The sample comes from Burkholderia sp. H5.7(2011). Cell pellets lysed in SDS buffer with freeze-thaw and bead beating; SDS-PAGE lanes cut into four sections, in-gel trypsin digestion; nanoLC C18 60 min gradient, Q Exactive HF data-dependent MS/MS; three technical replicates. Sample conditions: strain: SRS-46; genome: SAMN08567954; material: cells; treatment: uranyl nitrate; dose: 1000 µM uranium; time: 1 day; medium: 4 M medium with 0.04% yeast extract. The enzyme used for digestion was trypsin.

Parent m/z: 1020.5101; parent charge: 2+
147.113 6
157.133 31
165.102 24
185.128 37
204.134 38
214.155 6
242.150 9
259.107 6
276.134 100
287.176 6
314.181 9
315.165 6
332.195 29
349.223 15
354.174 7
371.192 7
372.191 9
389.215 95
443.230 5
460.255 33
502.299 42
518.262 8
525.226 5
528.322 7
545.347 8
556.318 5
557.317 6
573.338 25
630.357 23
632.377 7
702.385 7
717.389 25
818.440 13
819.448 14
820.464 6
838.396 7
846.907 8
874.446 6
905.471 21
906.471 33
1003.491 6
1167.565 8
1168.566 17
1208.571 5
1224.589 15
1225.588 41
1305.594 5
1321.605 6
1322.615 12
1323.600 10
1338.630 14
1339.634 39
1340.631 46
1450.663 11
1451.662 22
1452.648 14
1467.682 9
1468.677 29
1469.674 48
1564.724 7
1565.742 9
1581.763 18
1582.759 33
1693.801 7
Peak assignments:
m/z 147.113: y1 +K
m/z 204.134: y2 +G
m/z 389.215: y4 +GQ
m/z 502.299: y5 +L
m/z 630.357: y7 +GA
m/z 717.389: y8 +S
m/z 818.440: y9 +T
m/z 905.471: y10 +S
m/z 1167.565: y12 +FD
m/z 1224.589: y13 +G
m/z 1338.630: y14 +N
m/z 185.128: b2 +AI
m/z 332.195: b3 +F
m/z 460.255: b4 +Q
m/z 573.338: b5 +L
m/z 702.385: b6 +E
m/z 1467.682: b14
m/z 314.181: y3-H2O
m/z 315.165: y3-NH3
m/z 372.191: y4-NH3
m/z 1321.605: y14-NH3
m/z 443.230: b4-NH3
m/z 556.318: b5-NH3
m/z 1003.491: b9-NH3
m/z 157.133: a2
m/z 545.347: a5
m/z 214.155: internal QL-CO
m/z 242.150: internal QL
m/z 276.134: internal FQ
m/z 371.192: internal QLE
m/z 518.262: internal FQLE
ID: AIFQLENGFDSTSGALGQGK, probability 99%
Modifications: none; Elemental formula: C89H138N24O31; Calculated mass: 2038.9960 Da; Share of listed intensity explained: 55%; Bonds covered: 16 of 19; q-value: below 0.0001; Neutral mass: 2039.006 Da; Order not shown by the fragments: A1-I2, F9-D10, G17-Q18